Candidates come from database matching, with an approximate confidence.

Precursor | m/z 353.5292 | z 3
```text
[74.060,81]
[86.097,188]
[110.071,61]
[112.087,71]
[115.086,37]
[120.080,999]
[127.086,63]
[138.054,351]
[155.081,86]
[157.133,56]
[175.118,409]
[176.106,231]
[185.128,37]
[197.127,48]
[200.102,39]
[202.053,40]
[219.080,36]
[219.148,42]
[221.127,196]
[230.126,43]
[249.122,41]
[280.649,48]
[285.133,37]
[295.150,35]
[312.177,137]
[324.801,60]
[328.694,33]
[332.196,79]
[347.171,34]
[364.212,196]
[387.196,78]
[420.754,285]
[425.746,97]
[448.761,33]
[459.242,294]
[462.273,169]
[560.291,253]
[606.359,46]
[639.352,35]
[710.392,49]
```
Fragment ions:
175.118,y1 +R
387.196,y3 +PD
328.694,y5++ +LR
364.212,y6++ +A
420.754,y7++ +L
219.080,b2 +AM[Oxidation]
639.352,y5-NH3
710.392,y6-NH3
155.081,b2-CH4SO
332.196,precursor-CH4SO+++
86.097,immonium L/I
112.087,immonium R-NH3
First choice: AM[Oxidation]LALRPDR [firm]
PTMs: oxidation on M2
Calculated monoisotopic mass: 1057.5702 Da
Precursor error: -4.2 ppm
Explained intensity: 30%
Protein match: Aconitate hydratase A (acnA, A0A0K2G845)
Precursor neutral mass: 1057.566 Da
Order not shown by the fragments: A1-M2, L5-R6, P7-D8

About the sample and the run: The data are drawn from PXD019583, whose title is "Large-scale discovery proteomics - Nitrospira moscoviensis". The biological source of the sample is Nitrospira moscoviensis. The sample: run type: fraction series; strain: M-1; genome: NZ_CP011801.1; material: cells; medium: NOB mineral salts medium with nitrite; setting: membrane bioreactor, steady state; extract: soluble protein fraction, high pH reversed-phase fractionated; fraction: high pH fraction 5. The digest was prepared with trypsin. The experiment used Q Exactive as its mass spectrometer.